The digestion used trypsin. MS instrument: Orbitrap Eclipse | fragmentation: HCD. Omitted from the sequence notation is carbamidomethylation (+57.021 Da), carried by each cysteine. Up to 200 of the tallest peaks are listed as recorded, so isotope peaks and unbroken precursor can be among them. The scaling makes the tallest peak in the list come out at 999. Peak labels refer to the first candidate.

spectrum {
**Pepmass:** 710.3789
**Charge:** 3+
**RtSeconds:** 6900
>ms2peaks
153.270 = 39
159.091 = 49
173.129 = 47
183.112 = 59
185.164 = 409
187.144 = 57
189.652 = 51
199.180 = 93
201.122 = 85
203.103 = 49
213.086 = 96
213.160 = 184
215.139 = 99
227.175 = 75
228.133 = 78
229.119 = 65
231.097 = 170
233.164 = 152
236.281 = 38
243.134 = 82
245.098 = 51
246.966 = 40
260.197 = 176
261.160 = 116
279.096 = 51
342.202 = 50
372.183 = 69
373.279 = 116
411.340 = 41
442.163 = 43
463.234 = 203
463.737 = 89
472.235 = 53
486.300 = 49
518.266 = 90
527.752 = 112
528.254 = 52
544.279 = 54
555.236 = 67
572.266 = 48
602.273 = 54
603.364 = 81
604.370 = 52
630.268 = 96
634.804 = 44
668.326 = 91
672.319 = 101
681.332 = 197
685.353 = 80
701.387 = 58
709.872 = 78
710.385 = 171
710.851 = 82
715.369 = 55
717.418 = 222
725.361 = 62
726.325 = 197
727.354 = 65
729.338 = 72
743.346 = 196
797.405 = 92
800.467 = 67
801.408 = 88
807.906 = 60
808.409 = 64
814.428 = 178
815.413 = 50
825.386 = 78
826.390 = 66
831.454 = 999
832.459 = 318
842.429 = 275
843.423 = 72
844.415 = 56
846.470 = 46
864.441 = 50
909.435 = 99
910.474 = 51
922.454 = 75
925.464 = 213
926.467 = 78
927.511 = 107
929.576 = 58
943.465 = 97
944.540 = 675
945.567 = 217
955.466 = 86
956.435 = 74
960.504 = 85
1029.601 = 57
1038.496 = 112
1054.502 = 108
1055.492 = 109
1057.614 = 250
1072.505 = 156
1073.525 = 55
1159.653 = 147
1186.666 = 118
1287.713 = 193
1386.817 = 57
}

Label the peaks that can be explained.
VT-CO internal (173.129), VT-H2O internal (183.112), a2 (185.164), y3++ (187.144), IL-CO internal (199.180), VT internal (201.122), TE-CO internal (203.103), TE-H2O internal (213.086), b2 (213.160), EI-CO internal (215.139), IL internal (227.175), LN internal (228.133), VE internal (229.119), TE internal (231.097), EI internal (243.134), y2 (260.197), b3 (342.202), y3 (373.279), y5 (603.364), y5 isotope (604.370), b6 (672.319), precursor+++ (710.385), y6 (717.418), b7-NH3 (726.325), b7 (743.346), y7-NH3 (814.428), b8-NH3 (825.386), b8-NH3 isotope (826.390), y7 (831.454), y7 isotope (832.459), b8 (842.429), b9-H2O (925.464), b9-H2O isotope (926.467), y8-NH3 (927.511), b9 (943.465), y8 (944.540), b10-H2O (1054.502), b10-NH3 (1055.492), y9 (1057.614), b10 (1072.505), y10 (1186.666), y11 (1287.713)

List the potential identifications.
IVENSEAVTEILNNTELLK, probability 0.99

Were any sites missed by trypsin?
Missed sites: 0.